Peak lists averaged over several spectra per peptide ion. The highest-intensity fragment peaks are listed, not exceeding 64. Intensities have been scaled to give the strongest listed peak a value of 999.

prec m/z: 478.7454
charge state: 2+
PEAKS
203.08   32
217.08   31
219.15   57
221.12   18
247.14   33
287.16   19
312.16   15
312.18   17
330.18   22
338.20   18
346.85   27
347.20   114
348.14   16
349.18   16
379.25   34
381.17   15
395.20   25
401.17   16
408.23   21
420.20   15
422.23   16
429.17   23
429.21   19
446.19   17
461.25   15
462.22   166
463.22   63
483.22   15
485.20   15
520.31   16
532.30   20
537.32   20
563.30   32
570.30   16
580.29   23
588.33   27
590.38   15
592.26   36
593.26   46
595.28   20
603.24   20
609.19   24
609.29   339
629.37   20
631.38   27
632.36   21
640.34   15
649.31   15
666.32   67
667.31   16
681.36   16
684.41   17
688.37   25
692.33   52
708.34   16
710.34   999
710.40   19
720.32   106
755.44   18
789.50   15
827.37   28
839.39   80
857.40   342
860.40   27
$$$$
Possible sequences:
1. VFTFDTAR - 99%
Modified residues: none; Formula: C44H65N11O13; Theoretical neutral mass: 955.4763 Da; Intensity explained: 67%; Order taken from the database: T6-R8
Matched peaks: internal DT 217.08; a2 219.15; b2 247.14; b3-H2O 330.18; y3 347.20; y7-H2O^2+ 420.20; y7^2+ 429.21; y4 462.22; y4 isotope 463.22; b5-H2O 592.26; y5 609.29; y6-H2O 692.33; y6 710.34; y7-H2O 839.39; y7 857.40

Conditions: In terms of species, the sample is from Zea mays. MS/MS fragmentation: CID.